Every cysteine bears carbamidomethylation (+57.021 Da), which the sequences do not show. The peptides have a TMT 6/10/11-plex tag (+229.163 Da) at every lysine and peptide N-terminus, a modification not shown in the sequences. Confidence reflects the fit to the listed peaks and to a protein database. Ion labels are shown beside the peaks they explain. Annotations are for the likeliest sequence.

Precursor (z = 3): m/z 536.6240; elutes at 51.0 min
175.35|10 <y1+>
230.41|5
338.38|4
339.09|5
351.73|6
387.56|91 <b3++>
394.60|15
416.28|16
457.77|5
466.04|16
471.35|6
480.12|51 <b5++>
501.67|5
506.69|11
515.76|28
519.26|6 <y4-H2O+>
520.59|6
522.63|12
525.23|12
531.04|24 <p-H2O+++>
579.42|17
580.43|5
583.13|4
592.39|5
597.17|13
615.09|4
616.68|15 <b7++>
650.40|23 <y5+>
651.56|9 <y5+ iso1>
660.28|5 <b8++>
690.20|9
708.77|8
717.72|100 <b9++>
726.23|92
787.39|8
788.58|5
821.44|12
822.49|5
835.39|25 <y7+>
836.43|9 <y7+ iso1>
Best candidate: AKDGQICSDR
Certainty: 0.90
Also possible: nothing close
Error: -0.1 ppm | Explained intensity: 52% | Organism: Mus musculus | Precursor neutral mass: 1606.850 Da | Stretches of unproven order: A1-D3, G4-Q5, I6-C7

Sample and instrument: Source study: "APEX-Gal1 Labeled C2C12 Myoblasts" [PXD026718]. Derived from Mus musculus. The enzyme used for digestion was trypsin. For these measurements the instrument was Orbitrap Fusion and fragmentation was done by CID. Fragments were measured at unit resolution, so match them within 0.5 m/z.